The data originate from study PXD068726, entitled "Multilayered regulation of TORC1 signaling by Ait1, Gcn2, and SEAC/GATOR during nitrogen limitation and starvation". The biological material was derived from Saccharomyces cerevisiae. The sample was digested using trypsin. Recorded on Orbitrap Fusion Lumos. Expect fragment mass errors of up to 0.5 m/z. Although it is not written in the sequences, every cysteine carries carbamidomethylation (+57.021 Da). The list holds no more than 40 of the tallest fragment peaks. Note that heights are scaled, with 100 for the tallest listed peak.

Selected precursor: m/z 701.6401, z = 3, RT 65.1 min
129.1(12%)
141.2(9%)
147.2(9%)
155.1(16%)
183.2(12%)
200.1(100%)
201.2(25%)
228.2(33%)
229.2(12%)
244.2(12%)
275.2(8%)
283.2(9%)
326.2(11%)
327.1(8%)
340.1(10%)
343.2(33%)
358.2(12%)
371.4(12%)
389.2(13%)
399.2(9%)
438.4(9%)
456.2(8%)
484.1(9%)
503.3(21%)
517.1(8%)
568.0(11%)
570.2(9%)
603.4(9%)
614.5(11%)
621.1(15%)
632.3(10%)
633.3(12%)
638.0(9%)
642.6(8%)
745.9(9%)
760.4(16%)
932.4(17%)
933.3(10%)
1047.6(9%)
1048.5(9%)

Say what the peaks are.
y1+ +K (147.2), y2+ +Q (275.2), y3+ +N (389.2), y4+ +N (503.3), y5+ +E (632.3), y6+ +Q (760.4), y8+ +GD (932.4), y9+ +D (1047.6), b2+ +NI (228.2), b3+ +D (343.2), b4+ +I (456.2), b6+ +EG (642.6), y1-H2O+ (129.1), b3-NH3+ (326.2), a2+ (200.1), y8+ iso1 (933.3)

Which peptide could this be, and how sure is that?
NIDIEGNGNEDGDQENNQK
ID confidence: secure